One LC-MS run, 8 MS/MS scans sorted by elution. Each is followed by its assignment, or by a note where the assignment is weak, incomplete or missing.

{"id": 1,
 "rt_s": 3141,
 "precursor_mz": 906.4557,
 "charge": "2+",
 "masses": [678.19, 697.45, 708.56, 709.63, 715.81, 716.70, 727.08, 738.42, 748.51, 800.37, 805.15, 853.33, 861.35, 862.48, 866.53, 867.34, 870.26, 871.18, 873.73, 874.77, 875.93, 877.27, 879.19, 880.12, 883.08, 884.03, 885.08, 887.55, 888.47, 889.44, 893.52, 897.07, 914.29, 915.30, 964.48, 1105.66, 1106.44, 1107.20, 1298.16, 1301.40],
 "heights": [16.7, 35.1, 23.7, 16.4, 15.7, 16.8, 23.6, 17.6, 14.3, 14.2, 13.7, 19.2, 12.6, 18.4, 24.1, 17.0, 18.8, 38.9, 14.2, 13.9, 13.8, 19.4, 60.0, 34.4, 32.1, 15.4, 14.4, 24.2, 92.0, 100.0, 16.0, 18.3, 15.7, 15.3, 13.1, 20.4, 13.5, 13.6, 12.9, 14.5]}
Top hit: VLAIC[Carbamidomethyl]GPGNN[Deamidated]GGDGLVAAR (very weak, 20%); else VLAIC[Carbamidomethyl]GPGN[Deamidated]NGGDGLVAAR (very weak, 5%); else YC[Carbamidomethyl]KNMNSVVVQWRK (very weak, 5%); else something unlisted (moderate, 70%)
Fragment annotation, assuming the first: 708.56 -> y15(2+), 800.37 -> y17(2+)

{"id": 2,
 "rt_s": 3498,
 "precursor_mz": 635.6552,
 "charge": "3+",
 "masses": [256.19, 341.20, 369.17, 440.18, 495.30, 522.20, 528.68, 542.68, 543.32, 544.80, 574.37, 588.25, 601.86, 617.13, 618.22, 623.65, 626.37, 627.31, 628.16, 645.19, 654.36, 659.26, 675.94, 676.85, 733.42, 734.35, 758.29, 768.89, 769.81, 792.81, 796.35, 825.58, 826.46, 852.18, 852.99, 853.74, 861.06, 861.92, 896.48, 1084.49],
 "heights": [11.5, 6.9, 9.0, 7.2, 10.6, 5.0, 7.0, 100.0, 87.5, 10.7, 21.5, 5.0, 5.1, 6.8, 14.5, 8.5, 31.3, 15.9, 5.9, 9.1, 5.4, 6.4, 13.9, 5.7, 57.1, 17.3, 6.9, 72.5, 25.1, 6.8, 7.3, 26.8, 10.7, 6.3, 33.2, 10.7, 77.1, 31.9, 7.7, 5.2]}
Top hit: LAALADVYVN[Deamidated]DAFGTAHR (moderate, 70%); else something unlisted (very weak, 30%)
Fragment annotation: 256.19 -> b3, 341.20 -> a4, 369.17 -> b4, 440.18 -> b5, 495.30 -> y9(2+), 544.80 -> y10(2+), 626.37 -> y11(2+), 654.36 -> b7, 675.94 -> y12(2+), 733.42 -> y13(2+), 768.89 -> y14(2+), 825.58 -> y15(2+), 861.06 -> y16(2+), 896.48 -> y17(2+)

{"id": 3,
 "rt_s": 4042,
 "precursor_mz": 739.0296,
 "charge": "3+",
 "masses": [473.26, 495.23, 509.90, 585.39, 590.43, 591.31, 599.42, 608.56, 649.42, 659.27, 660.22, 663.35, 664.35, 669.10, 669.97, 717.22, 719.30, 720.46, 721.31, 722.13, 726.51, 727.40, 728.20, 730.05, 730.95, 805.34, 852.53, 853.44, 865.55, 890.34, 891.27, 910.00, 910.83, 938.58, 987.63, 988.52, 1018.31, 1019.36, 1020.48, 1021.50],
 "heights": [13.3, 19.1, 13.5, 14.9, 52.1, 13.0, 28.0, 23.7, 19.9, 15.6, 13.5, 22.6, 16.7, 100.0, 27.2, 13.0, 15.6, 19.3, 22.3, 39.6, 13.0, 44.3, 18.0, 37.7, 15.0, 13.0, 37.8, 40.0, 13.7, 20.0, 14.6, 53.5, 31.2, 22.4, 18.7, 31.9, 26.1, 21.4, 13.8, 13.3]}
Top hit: FLGHN[Deamidated]GEINTIQGNLNWMR (very weak, 25%); else FLGHNGEIN[Deamidated]TIQGNLNWMR (very weak, 10%); else something unlisted (moderate, 65%)
Fragment annotation, assuming the first: 509.90 -> y8(2+), 590.43 -> b11-18(2+), 599.42 -> b11(2+), 663.35 -> b12(2+), 719.30 -> y5, 805.34 -> b15(2+), 853.44 -> b16-18(2+), 890.34 -> y7, 891.27 -> y7 13C, 1018.31 -> y8, 1019.36 -> y8 13C

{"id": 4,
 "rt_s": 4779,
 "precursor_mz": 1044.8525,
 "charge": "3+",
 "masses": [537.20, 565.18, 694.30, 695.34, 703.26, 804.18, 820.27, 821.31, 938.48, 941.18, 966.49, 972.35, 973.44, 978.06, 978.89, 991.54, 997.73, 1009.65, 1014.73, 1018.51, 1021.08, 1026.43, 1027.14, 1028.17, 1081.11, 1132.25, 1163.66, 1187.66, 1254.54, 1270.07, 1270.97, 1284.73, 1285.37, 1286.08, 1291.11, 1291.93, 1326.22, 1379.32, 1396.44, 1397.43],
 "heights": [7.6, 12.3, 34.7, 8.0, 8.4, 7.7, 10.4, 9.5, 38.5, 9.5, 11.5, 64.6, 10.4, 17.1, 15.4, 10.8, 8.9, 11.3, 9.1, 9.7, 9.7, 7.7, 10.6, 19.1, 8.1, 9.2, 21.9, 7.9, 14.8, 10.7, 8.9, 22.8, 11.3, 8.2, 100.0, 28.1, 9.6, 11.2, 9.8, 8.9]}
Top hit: no reliable match

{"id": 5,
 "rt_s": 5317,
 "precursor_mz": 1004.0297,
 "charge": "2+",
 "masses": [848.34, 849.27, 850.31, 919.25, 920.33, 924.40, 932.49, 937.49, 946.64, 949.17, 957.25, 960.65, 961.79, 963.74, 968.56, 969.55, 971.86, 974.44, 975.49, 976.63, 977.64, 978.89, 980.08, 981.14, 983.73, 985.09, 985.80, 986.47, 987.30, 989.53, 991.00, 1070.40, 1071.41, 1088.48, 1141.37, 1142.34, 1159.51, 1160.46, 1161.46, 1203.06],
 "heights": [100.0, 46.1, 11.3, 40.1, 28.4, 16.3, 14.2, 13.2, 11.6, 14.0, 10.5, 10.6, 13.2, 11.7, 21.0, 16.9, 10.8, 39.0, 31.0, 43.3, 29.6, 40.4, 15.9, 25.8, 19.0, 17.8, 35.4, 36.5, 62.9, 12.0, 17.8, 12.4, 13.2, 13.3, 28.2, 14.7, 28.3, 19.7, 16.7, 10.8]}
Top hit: no reliable match

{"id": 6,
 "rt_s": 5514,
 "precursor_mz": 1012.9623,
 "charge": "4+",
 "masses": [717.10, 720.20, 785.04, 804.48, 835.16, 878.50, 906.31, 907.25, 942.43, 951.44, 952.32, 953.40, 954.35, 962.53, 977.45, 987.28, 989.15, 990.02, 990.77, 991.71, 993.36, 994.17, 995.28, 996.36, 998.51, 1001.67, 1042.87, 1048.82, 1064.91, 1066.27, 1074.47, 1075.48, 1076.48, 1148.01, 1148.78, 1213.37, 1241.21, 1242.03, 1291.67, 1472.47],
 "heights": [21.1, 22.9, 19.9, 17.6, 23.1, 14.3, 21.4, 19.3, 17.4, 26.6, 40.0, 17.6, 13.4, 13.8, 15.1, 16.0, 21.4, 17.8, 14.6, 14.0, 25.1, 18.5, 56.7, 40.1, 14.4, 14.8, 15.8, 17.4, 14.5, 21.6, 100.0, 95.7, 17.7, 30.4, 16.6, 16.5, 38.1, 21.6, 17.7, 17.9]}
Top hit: FLGPFSEQTPSYLTGEFPGDYGWDTAGLSADPETFAR with a sodium ion in place of a proton (+21.982 Da); the site is not settled (weak, 40%); else something unlisted (weak, 60%)
Fragment annotation: 720.20 -> y6, 835.16 -> y7, 906.31 -> y8 or b8, 993.36 -> y9, 994.17 -> y9 13C, 1074.47 -> y20(2+), 1148.01 -> y21(2+), 1241.21 -> y23(2+), 1291.67 -> y24(2+), 1472.47 -> y14 or b27(2+)

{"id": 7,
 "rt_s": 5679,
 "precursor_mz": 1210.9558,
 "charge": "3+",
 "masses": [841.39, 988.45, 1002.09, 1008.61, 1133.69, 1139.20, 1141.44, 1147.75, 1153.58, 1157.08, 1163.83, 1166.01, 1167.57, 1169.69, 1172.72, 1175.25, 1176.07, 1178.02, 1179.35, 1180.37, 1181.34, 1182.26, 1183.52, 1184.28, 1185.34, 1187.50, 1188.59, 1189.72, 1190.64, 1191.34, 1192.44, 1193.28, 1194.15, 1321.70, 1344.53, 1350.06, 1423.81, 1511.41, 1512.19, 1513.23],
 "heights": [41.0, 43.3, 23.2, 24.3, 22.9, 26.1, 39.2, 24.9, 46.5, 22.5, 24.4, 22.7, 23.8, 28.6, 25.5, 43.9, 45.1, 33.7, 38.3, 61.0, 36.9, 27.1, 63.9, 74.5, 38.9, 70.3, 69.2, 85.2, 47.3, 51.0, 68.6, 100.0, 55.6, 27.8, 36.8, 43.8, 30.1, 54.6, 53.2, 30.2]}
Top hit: GYFIQPTVFSDVKDDM[Oxidation]LIAQDEIFGPVQSILK as its M+1 isotope (weak, 45%); else something unlisted (weak, 55%)
Fragment annotation: 841.39 -> y8, 988.45 -> y9, 1321.70 -> b23(2+), 1423.81 -> b25(2+), 1511.41 -> y27(2+)

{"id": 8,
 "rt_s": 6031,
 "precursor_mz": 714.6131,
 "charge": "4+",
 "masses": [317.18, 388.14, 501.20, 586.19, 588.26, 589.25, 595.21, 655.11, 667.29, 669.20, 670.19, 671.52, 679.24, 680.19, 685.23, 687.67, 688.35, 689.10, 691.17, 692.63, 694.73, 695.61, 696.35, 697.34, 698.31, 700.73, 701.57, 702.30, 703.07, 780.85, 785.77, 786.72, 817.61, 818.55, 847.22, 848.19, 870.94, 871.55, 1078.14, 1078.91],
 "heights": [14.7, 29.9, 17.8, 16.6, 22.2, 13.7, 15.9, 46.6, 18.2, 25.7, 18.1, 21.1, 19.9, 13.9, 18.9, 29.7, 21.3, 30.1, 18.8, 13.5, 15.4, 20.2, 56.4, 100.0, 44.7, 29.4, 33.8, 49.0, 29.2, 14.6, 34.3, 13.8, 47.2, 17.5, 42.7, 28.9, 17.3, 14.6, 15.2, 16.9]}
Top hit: DLRNVSTGDVNVEMNAAPGVDLTQLLN (weak, 60%); else something unlisted (weak, 40%)
Fragment annotation: 586.19 -> b11(2+), 588.26 -> y5, 667.29 -> b6-18, 685.23 -> b6, 700.73 -> b13(2+), 701.57 -> y6, 1078.14 -> b21(2+)

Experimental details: Proteolysis: trypsin. Fragmentation technique: CID. Fragment masses are of low resolution, good to about 0.5 m/z.